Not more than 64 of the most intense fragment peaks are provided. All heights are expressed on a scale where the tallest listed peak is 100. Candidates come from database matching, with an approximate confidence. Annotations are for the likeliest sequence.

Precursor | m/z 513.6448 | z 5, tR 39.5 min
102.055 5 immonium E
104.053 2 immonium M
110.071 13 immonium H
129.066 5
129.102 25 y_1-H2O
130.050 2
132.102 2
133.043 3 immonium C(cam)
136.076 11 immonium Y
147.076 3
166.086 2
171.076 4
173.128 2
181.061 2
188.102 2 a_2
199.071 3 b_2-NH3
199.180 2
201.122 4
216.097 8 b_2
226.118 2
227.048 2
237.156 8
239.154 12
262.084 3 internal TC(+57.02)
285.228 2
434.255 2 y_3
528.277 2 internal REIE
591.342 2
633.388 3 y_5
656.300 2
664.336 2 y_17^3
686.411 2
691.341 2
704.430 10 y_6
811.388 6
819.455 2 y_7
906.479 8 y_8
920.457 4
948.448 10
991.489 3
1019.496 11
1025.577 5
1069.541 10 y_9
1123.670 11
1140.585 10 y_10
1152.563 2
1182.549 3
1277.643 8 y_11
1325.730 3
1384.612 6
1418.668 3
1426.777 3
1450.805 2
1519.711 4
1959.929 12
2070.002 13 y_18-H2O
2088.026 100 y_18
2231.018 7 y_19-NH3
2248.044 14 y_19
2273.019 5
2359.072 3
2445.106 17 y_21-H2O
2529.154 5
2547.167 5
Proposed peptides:
#1 TNTC(+57.02)PADREIEHAYSDAAKRMK (0.99)
Modifications: carbamidomethylation on C4; Molecular formula: C105H170N34O37S2; Error: -1.2 ppm; Explained intensity: 63%; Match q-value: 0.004; Organism: Mus musculus; Observed mass: 2563.188 Da; Order not shown by the fragments: T1-N2, A6-E11, A18-K19, R20-K22

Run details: This one is from Mus musculus. Take into account that no protease digestion was applied to these peptides. Instrument | Q Exactive.